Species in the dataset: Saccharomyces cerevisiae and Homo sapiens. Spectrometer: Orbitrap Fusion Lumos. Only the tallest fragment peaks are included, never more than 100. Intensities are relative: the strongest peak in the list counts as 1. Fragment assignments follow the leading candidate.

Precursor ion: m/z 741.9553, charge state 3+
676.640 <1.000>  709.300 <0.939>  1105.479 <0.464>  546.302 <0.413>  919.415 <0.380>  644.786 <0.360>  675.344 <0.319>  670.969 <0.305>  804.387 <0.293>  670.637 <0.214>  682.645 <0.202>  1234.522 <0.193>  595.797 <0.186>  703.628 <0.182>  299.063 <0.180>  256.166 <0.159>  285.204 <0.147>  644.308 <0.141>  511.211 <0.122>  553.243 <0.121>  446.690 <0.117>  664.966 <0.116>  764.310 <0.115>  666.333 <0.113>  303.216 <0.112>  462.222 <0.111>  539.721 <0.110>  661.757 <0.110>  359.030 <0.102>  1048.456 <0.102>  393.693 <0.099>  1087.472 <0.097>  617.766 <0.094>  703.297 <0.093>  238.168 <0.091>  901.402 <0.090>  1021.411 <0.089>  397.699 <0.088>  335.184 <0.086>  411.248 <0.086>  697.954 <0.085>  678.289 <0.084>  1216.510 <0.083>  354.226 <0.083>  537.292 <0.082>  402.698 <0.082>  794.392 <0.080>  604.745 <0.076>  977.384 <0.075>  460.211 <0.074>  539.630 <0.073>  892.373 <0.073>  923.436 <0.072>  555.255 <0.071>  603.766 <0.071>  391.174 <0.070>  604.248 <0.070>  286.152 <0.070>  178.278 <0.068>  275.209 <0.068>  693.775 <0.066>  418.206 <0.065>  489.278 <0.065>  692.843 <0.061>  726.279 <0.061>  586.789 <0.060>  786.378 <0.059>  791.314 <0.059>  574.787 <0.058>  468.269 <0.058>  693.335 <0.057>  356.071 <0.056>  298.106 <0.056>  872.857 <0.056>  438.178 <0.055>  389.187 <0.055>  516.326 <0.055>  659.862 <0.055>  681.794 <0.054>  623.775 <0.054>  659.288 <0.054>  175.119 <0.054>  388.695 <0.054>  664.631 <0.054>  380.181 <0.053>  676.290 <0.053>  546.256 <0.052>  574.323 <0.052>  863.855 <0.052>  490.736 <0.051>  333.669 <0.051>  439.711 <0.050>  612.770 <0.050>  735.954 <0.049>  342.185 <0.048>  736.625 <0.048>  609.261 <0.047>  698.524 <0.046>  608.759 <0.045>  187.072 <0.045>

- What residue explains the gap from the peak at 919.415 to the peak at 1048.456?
  The peaks are 129.041 apart, matching glutamate (E) with residue mass 129.043.

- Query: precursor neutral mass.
  It comes to 2222.844 Da, via (m/z − 1.00728) × 3.

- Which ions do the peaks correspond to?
  187.072: int EG
285.204: b2
286.152: int ER
303.216: y2
393.693: y7-H2O++
402.698: y7++
411.248: b4-H3PO4
446.690: b8-H3PO4++
460.211: y8++
468.269: b5-H3PO4
489.278: y4
511.211: b9-H3PO4++
539.721: b10-H3PO4++
546.302: y5
553.243: y10++
604.248: b11-H3PO4++
604.745: b11-H3PO4++ isotope
608.759: y11-H2O++
609.261: y11-H2O++ isotope
617.766: y11++
661.757: b12-H3PO4++
675.344: y6
681.794: y12++
709.300: parent-H3PO4+++
726.279: b13-H3PO4++
735.954: parent-H2O+++
764.310: b7-H3PO4
786.378: y7-H2O
804.387: y7
892.373: b8-H3PO4
901.402: y8-H2O
919.415: y8
1021.411: b9-H3PO4
1048.456: y9
1087.472: y10-H2O
1105.479: y10
1216.510: y11-H2O
1234.522: y11

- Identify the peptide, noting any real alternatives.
  RKGS[+79.9663]GS[+79.9663]EQEGEDEEGGERK (prob. 99%)

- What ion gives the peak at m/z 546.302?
  Ion: y5. m/z: 546.302. Corresponds to the last 5 residues (GGERK), charge 1+.

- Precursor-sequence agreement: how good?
  A theoretical m/z of 741.9566 puts the error at -1.7 ppm.

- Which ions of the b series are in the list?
  b2.